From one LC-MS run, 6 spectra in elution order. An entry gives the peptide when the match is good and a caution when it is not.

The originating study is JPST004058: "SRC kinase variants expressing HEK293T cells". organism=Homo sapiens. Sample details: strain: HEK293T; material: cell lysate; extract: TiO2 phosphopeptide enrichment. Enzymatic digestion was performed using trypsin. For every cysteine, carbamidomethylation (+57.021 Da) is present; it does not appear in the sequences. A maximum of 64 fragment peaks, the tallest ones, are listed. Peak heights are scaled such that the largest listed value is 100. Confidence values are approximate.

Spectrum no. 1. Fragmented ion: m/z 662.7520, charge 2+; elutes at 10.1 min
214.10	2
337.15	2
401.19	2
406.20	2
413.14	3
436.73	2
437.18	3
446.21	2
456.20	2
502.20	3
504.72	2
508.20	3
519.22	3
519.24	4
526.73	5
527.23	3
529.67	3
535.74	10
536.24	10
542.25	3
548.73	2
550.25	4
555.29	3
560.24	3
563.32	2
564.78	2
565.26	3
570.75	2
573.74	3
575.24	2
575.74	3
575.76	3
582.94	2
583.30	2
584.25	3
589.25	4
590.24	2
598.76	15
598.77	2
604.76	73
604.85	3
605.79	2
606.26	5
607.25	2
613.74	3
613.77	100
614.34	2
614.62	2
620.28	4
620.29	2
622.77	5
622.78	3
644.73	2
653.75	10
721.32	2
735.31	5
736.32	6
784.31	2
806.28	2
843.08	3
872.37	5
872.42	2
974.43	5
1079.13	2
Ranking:
- S(ph)SPTHDTPSCR (confidence 50%)
- SS(ph)PTHDTPSCR (confidence 45%)
Too few site-determining ions to place the modification firmly.
Ions assigned (top candidate):
214.10	2	unknown
337.15	2	unknown
401.19	2	unknown
406.20	2	unknown
413.14	3	unknown
436.73	2	unknown
437.18	3	unknown
446.21	2	unknown
456.20	2	unknown
502.20	3	y4-NH3
504.72	2	unknown
508.20	3	unknown
519.22	3	unknown
519.24	4	y4
526.73	5	y9-H2O++
527.23	3	y9-NH3++
529.67	3	unknown
535.74	10	y9++
536.24	10	y9++ isotope
542.25	3	unknown
548.73	2	unknown
550.25	4	unknown
555.29	3	unknown
560.24	3	unknown
563.32	2	unknown
564.78	2	unknown
565.26	3	unknown
570.75	2	y10-NH3++
573.74	3	unknown
575.24	2	unknown
575.74	3	unknown
575.76	3	unknown
582.94	2	unknown
583.30	2	unknown
584.25	3	unknown
589.25	4	unknown
590.24	2	unknown
598.76	15	unknown
598.77	2	unknown
604.76	73	unknown
604.85	3	unknown
605.79	2	unknown
606.26	5	unknown
607.25	2	b6-H3PO4
613.74	3	unknown
613.77	100	precursor-H3PO4++
614.34	2	unknown
614.62	2	unknown
620.28	4	y5
620.29	2	unknown
622.77	5	unknown
622.78	3	unknown
644.73	2	unknown
653.75	10	precursor-H2O++
721.32	2	unknown
735.31	5	y6
736.32	6	unknown
784.31	2	unknown
806.28	2	b7
843.08	3	unknown
872.37	5	y7
872.42	2	unknown
974.43	5	unknown
1079.13	2	unknown

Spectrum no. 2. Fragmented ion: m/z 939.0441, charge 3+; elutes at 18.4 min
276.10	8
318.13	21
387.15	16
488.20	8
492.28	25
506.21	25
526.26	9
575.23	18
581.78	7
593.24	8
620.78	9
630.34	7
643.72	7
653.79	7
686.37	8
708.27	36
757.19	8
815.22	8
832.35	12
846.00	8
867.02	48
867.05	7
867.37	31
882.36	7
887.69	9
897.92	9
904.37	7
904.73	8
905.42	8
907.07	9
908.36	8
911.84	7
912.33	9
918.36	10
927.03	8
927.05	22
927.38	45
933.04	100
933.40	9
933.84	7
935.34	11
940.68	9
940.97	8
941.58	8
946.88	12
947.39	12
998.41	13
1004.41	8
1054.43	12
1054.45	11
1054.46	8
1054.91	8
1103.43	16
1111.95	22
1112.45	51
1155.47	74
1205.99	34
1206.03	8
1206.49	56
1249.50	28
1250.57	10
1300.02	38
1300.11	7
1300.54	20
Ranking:
- SETSTSDNTETY(ph)QENTSSSGHPTFK (confidence 85%)
- something unlisted (confidence 15%)
Explained intensity: 61%; Backbone bonds with an ion: 11 of 24; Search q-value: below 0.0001
Ions assigned:
276.10	8	unknown
318.13	21	b3
387.15	16	b4-H2O
488.20	8	b5-H2O
492.28	25	y4
506.21	25	b5
526.26	9	unknown
575.23	18	b6-H2O
581.78	7	y11++
593.24	8	b6
620.78	9	unknown
630.34	7	unknown
643.72	7	unknown
653.79	7	unknown
686.37	8	y6
708.27	36	b7
757.19	8	unknown
815.22	8	unknown
832.35	12	unknown
846.00	8	unknown
867.02	48	y23+++
867.05	7	unknown
867.37	31	unknown
882.36	7	y15++
887.69	9	unknown
897.92	9	unknown
904.37	7	unknown
904.73	8	unknown
905.42	8	unknown
907.07	9	unknown
908.36	8	unknown
911.84	7	unknown
912.33	9	unknown
918.36	10	unknown
927.03	8	unknown
927.05	22	unknown
927.38	45	unknown
933.04	100	precursor-H2O+++
933.40	9	unknown
933.84	7	unknown
935.34	11	unknown
940.68	9	unknown
940.97	8	unknown
941.58	8	unknown
946.88	12	y16++
947.39	12	unknown
998.41	13	unknown
1004.41	8	unknown
1054.43	12	y18++
1054.45	11	unknown
1054.46	8	unknown
1054.91	8	unknown
1103.43	16	y19-NH3++
1111.95	22	y19++
1112.45	51	y19++ isotope
1155.47	74	y20++
1205.99	34	y21++
1206.03	8	unknown
1206.49	56	y21++ isotope
1249.50	28	y22++
1250.57	10	unknown
1300.02	38	y23++
1300.11	7	unknown
1300.54	20	unknown

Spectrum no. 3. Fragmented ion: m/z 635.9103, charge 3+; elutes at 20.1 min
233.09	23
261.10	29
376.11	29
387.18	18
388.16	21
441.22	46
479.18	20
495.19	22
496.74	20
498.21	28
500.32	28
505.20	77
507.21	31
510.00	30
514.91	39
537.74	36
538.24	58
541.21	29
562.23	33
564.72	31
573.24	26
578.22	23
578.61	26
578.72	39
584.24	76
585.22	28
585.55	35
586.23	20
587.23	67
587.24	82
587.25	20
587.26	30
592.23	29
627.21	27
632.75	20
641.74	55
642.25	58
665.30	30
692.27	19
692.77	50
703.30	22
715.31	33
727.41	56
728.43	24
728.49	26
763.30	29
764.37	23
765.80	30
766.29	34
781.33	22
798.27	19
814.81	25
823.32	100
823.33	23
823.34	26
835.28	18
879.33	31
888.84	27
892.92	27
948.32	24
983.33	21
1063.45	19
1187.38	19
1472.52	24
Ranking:
- MEDFTDSAY(ph)TSHEHR (confidence 98%)
Explained intensity: 27%; Backbone bonds with an ion: 8 of 14; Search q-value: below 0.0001
Ions assigned:
233.09	23	a2
261.10	29	unknown
376.11	29	b3
387.18	18	unknown
388.16	21	unknown
441.22	46	y3
479.18	20	internal DFTD
495.19	22	unknown
496.74	20	unknown
498.21	28	unknown
500.32	28	unknown
505.20	77	y7++
507.21	31	unknown
510.00	30	unknown
514.91	39	unknown
537.74	36	unknown
538.24	58	unknown
541.21	29	unknown
562.23	33	unknown
564.72	31	unknown
573.24	26	unknown
578.22	23	unknown
578.61	26	unknown
578.72	39	unknown
584.24	76	y9++
585.22	28	unknown
585.55	35	unknown
586.23	20	unknown
587.23	67	unknown
587.24	82	unknown
587.25	20	unknown
587.26	30	unknown
592.23	29	unknown
627.21	27	unknown
632.75	20	y10-H2O++
641.74	55	y10++
642.25	58	unknown
665.30	30	y5
692.27	19	y11++
692.77	50	unknown
703.30	22	unknown
715.31	33	unknown
727.41	56	unknown
728.43	24	unknown
728.49	26	unknown
763.30	29	unknown
764.37	23	unknown
765.80	30	y12++
766.29	34	unknown
781.33	22	unknown
798.27	19	unknown
814.81	25	y13-NH3++
823.32	100	y13++
823.33	23	unknown
823.34	26	unknown
835.28	18	unknown
879.33	31	b8-H2O
888.84	27	unknown
892.92	27	unknown
948.32	24	unknown
983.33	21	unknown
1063.45	19	unknown
1187.38	19	unknown
1472.52	24	unknown

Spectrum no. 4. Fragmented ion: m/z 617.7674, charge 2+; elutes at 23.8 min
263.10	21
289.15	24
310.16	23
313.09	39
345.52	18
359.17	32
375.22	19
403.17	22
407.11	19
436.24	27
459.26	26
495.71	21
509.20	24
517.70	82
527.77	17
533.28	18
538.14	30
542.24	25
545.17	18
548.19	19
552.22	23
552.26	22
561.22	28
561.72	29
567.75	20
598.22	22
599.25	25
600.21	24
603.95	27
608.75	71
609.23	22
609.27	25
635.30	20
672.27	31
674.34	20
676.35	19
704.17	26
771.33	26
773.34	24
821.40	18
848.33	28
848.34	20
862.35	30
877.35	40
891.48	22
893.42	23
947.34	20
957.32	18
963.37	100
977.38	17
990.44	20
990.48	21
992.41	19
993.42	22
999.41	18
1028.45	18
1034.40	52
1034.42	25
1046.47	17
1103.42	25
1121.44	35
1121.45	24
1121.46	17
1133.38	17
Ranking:
- LSADTY(ph)EDLK (confidence 98%)
Explained intensity: 29%; Backbone bonds with an ion: 5 of 9; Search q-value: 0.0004
Ions assigned:
263.10	21	unknown
289.15	24	unknown
310.16	23	unknown
313.09	39	unknown
345.52	18	unknown
359.17	32	unknown
375.22	19	y3
403.17	22	unknown
407.11	19	unknown
436.24	27	unknown
459.26	26	unknown
495.71	21	unknown
509.20	24	y8-NH3++
517.70	82	y8++
527.77	17	unknown
533.28	18	unknown
538.14	30	unknown
542.24	25	unknown
545.17	18	unknown
548.19	19	unknown
552.22	23	y9-H2O++
552.26	22	unknown
561.22	28	y9++
561.72	29	unknown
567.75	20	unknown
598.22	22	unknown
599.25	25	unknown
600.21	24	unknown
603.95	27	unknown
608.75	71	precursor-H2O++
609.23	22	unknown
609.27	25	unknown
635.30	20	unknown
672.27	31	unknown
674.34	20	unknown
676.35	19	unknown
704.17	26	unknown
771.33	26	unknown
773.34	24	unknown
821.40	18	unknown
848.33	28	unknown
848.34	20	y6
862.35	30	unknown
877.35	40	unknown
891.48	22	unknown
893.42	23	unknown
947.34	20	unknown
957.32	18	b8-H2O
963.37	100	y7
977.38	17	unknown
990.44	20	unknown
990.48	21	unknown
992.41	19	unknown
993.42	22	unknown
999.41	18	unknown
1028.45	18	unknown
1034.40	52	y8
1034.42	25	unknown
1046.47	17	unknown
1103.42	25	y9-H2O
1121.44	35	y9
1121.45	24	unknown
1121.46	17	unknown
1133.38	17	unknown

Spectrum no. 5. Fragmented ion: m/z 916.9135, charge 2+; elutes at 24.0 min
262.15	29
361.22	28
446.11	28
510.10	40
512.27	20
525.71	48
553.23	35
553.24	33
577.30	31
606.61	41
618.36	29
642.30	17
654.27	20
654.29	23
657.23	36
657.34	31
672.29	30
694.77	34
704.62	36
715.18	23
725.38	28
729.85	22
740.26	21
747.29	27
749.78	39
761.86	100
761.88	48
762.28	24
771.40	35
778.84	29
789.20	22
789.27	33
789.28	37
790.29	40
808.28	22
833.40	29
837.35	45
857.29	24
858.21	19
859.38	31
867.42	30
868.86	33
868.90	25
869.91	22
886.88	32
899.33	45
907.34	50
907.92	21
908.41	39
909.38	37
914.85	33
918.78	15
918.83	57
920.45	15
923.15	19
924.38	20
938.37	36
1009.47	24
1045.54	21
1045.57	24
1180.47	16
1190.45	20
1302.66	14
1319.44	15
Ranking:
- GGSSSY(ph)GLQPSNSAVVSR (confidence 30%)
- GGSSS(ph)YGLQPSNSAVVSR (confidence 15%)
- GGSS(ph)SYGLQPSNSAVVSR (confidence 10%)
- something unlisted (confidence 45%)
Too few site-determining ions to place the modification firmly.
Ions assigned (top candidate):
262.15	29	y2
361.22	28	y3
446.11	28	unknown
510.10	40	unknown
512.27	20	unknown
525.71	48	unknown
553.23	35	unknown
553.24	33	unknown
577.30	31	unknown
606.61	41	unknown
618.36	29	y6
642.30	17	unknown
654.27	20	unknown
654.29	23	unknown
657.23	36	unknown
657.34	31	unknown
672.29	30	unknown
694.77	34	unknown
704.62	36	unknown
715.18	23	unknown
725.38	28	unknown
729.85	22	unknown
740.26	21	unknown
747.29	27	unknown
749.78	39	unknown
761.86	100	unknown
761.88	48	unknown
762.28	24	unknown
771.40	35	unknown
778.84	29	unknown
789.20	22	unknown
789.27	33	unknown
789.28	37	b8
790.29	40	unknown
808.28	22	unknown
833.40	29	unknown
837.35	45	unknown
857.29	24	unknown
858.21	19	unknown
859.38	31	unknown
867.42	30	unknown
868.86	33	unknown
868.90	25	unknown
869.91	22	unknown
886.88	32	unknown
899.33	45	b9-H2O
907.34	50	unknown
907.92	21	precursor-H2O++
908.41	39	precursor-NH3++
909.38	37	unknown
914.85	33	unknown
918.78	15	unknown
918.83	57	unknown
920.45	15	unknown
923.15	19	unknown
924.38	20	unknown
938.37	36	unknown
1009.47	24	unknown
1045.54	21	unknown
1045.57	24	unknown
1180.47	16	unknown
1190.45	20	unknown
1302.66	14	unknown
1319.44	15	unknown

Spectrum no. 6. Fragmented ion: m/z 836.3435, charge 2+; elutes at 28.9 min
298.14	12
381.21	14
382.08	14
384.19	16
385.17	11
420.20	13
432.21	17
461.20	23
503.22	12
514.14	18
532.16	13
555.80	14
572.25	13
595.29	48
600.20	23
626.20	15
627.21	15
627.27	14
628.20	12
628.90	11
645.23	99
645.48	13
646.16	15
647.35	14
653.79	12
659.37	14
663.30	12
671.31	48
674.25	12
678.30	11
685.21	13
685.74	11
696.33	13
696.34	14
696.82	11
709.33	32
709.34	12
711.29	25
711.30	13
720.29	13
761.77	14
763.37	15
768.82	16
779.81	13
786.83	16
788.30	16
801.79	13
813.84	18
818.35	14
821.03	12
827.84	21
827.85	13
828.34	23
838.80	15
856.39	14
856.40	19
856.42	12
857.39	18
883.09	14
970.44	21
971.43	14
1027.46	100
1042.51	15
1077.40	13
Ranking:
- Y(ph)SSNLGNFNYEQR (confidence 90%)
- YSS(ph)NLGNFNYEQR (confidence 5%)
Too few site-determining ions to place the modification firmly.
Explained intensity: 41%; Backbone bonds with an ion: 7 of 12; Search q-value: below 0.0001
Ions assigned (top candidate):
298.14	12	unknown
381.21	14	unknown
382.08	14	unknown
384.19	16	unknown
385.17	11	unknown
420.20	13	unknown
432.21	17	y3
461.20	23	unknown
503.22	12	unknown
514.14	18	b4-H2O
532.16	13	unknown
555.80	14	unknown
572.25	13	unknown
595.29	48	y4
600.20	23	unknown
626.20	15	unknown
627.21	15	b5-H2O
627.27	14	unknown
628.20	12	b5-NH3
628.90	11	unknown
645.23	99	b5
645.48	13	unknown
646.16	15	unknown
647.35	14	unknown
653.79	12	unknown
659.37	14	unknown
663.30	12	unknown
671.31	48	y11++
674.25	12	unknown
678.30	11	unknown
685.21	13	b6-NH3
685.74	11	unknown
696.33	13	unknown
696.34	14	unknown
696.82	11	unknown
709.33	32	y5
709.34	12	unknown
711.29	25	unknown
711.30	13	unknown
720.29	13	unknown
761.77	14	unknown
763.37	15	unknown
768.82	16	unknown
779.81	13	unknown
786.83	16	unknown
788.30	16	unknown
801.79	13	unknown
813.84	18	unknown
818.35	14	unknown
821.03	12	unknown
827.84	21	precursor-NH3++
827.85	13	unknown
828.34	23	precursor-NH3++ isotope
838.80	15	unknown
856.39	14	y6
856.40	19	unknown
856.42	12	unknown
857.39	18	unknown
883.09	14	unknown
970.44	21	y7
971.43	14	unknown
1027.46	100	y8
1042.51	15	unknown
1077.40	13	b9